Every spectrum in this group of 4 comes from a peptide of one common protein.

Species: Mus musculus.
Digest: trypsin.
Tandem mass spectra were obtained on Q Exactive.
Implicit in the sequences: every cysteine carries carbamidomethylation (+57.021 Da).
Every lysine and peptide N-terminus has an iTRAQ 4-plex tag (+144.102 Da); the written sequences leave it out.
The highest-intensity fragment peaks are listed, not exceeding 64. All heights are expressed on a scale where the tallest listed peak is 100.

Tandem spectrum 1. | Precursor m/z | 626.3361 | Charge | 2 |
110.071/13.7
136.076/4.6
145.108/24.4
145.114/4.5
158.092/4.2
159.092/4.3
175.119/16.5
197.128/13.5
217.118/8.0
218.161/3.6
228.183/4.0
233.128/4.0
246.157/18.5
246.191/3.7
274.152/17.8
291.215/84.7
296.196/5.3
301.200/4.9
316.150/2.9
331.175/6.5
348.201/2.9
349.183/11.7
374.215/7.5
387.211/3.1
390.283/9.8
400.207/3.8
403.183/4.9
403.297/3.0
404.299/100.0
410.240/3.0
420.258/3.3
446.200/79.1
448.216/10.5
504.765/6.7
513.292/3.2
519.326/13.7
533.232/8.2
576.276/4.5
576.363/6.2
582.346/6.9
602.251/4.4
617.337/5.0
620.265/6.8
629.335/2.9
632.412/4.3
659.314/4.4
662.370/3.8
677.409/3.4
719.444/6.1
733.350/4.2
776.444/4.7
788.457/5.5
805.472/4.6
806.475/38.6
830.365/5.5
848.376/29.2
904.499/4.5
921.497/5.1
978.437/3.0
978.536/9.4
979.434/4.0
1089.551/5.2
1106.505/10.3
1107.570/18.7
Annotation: 404.30 = y(2) | 291.22 = y(1) | 446.20 = b(3) | 806.48 = y(6) | 848.38 = b(7) | 145.11 = tag ion | 246.16 = a(1) | 274.15 = b(1) | 519.33 = y(3) | 533.23 = b(4) | 620.27 = b(5) | 331.18 = b(2) | 719.44 = y(5) | 830.37 = b(7)-H2O | 788.46 = y(6)-H2O | 921.50 = y(7) | 617.34 = precursor-H2O 2+ | 403.18 = internal-N(+0.98)SSL | 602.25 = b(5)-H2O | 632.41 = y(4) | 733.35 = b(6) | 316.15 = internal-SLD
Rank 1: EGN(+0.98)SSLDIK
Estimated confidence: confident
Competing matches: none

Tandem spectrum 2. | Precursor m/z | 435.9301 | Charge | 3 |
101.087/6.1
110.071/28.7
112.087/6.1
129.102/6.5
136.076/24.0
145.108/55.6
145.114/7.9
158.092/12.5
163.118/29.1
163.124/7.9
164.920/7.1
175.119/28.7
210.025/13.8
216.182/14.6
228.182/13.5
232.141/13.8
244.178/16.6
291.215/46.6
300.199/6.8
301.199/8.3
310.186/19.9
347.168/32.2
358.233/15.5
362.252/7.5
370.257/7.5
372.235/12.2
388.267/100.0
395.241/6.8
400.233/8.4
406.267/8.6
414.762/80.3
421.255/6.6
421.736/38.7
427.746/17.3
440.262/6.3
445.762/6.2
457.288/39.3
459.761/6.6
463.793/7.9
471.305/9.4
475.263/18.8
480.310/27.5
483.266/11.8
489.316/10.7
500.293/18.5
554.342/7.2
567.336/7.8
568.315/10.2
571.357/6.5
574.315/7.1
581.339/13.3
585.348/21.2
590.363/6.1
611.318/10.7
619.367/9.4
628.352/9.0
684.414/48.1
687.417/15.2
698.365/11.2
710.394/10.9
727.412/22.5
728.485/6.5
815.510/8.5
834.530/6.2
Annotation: 388.27 = y(2) | 145.11 = tag ion | 291.22 = y(1) | 347.17 = b(2) | 480.31 = y(6) 2+ | 310.19 = b(3) 2+ | 687.42 = y(5) | 232.14 = b(1) | 489.32 = y(3) | 619.37 = b(3) | 471.31 = y(3)-H2O | 400.23 = b(5)-H2O 2+ | 370.26 = y(2)-H2O | 459.76 = b(6) 2+ | 590.36 = y(4)
Rank 1: SDKPTTPK
Estimated confidence: confident
Competing matches: none

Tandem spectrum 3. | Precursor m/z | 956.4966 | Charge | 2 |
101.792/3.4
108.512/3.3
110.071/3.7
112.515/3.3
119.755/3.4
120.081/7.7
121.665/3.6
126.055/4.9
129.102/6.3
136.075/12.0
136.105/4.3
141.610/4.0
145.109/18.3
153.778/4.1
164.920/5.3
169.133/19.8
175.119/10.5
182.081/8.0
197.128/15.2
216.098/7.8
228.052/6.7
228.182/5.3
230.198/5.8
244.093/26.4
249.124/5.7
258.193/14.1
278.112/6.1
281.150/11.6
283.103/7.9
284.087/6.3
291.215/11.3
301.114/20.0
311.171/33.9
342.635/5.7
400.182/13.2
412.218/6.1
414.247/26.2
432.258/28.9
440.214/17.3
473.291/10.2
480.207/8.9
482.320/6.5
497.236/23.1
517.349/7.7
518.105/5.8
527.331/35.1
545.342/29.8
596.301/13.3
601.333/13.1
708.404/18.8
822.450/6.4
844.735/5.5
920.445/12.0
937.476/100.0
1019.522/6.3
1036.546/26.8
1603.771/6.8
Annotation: 937.48 = b(7) | 527.33 = b(4)-H2O | 311.17 = internal-PVN | 545.34 = b(4) | 432.26 = b(3) | 1036.55 = b(8) | 244.09 = internal-NE | 414.25 = b(3)-H2O | 497.24 = internal-PVNEG | 301.11 = internal-NEG | 169.13 = internal-VP-CO | 708.40 = b(5) | 145.11 = tag ion | 440.21 = internal-PVNE | 197.13 = internal-VP | 258.19 = b(1) | 596.30 = internal-PVNEGV | 400.18 = internal-VNEG | 136.08 = immonium Y | 920.45 = b(7)-NH3 | 281.15 = y(2) | 182.08 = y(1) | 283.10 = internal-NEG-H2O | 216.10 = internal-NE-CO | 517.35 = a(4) | 822.45 = b(6) | 1019.52 = b(8)-NH3 | 278.11 = internal-YN | 230.20 = a(1)
Rank 1: ISSIYNDVPVNEGVVY
Estimated confidence: confident
Competing matches: none

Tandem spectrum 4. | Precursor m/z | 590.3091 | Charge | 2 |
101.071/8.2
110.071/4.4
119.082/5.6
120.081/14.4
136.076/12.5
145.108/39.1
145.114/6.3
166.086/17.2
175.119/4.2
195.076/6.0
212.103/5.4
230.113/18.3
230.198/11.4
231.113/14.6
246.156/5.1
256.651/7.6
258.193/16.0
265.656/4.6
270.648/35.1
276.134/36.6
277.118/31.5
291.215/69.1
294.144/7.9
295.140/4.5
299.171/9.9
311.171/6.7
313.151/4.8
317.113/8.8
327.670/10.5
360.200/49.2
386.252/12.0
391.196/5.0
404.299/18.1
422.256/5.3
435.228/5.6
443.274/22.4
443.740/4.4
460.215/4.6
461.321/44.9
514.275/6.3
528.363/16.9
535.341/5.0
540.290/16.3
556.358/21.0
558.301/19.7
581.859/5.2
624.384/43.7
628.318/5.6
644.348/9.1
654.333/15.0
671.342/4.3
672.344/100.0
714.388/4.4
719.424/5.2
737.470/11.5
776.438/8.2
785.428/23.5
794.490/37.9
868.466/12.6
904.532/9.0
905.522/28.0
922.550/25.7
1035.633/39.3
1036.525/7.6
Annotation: 672.34 = b(5) | 360.20 = b(2) | 145.11 = tag ion | 276.13 = y(2)-H2O | 277.12 = y(2)-NH3 | 785.43 = b(6) | 558.30 = b(4) | 166.09 = y(1) | 540.29 = b(4)-H2O | 654.33 = b(5)-H2O | 120.08 = immonium F | 868.47 = b(7)-H2O | 644.35 = a(5) | 101.07 = immonium Q | 294.14 = y(2) | 246.16 = b(1) | 313.15 = internal-NPT | 295.14 = internal-NPT-H2O
Rank 1: TNPTNITQF
Estimated confidence: confident
Competing matches: none

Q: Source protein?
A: Calcium-binding tyrosine phosphorylation-regulated protein (Cabyr, Q9D424).

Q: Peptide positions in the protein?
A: TNPTNITQF (28-36), EGNSSLDIK (49-57), SDKPTTPK (142-149), ISSIYNDVPVNEGVVY (282-297).

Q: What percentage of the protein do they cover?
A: Coverage 9% (42/453 residues).